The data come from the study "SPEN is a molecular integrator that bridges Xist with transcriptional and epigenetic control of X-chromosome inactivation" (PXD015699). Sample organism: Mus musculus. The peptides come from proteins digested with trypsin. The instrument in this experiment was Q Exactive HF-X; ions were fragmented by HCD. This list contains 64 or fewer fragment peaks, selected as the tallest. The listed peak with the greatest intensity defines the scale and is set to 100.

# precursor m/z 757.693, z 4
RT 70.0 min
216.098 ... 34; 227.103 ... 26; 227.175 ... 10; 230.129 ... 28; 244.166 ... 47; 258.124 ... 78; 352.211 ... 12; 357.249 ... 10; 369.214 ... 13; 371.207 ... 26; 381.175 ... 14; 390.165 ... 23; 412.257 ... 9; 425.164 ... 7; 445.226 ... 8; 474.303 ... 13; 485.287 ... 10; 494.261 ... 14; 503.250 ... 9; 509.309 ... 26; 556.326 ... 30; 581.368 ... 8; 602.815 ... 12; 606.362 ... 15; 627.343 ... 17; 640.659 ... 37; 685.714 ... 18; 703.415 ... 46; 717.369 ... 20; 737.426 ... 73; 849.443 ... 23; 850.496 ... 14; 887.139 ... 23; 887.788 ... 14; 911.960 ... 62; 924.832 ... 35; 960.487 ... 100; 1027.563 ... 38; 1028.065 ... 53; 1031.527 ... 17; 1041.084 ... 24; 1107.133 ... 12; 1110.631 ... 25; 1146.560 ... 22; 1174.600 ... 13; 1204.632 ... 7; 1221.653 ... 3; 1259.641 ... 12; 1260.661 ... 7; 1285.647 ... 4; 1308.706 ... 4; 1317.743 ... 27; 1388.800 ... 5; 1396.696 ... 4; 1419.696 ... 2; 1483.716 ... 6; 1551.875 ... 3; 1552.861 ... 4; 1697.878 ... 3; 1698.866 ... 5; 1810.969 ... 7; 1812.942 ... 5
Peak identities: y4 412.257 | y5 509.309 | y6 606.362 | y7 703.415 | y7++ 352.211 | b16-NH3 1551.875 | b22-H2O++ 1041.084
Possible sequences:
  LPPGRGALAQLGRPPSASTALSLLPPPPPAK (low, 60%)
Observed mass: 3026.743 Da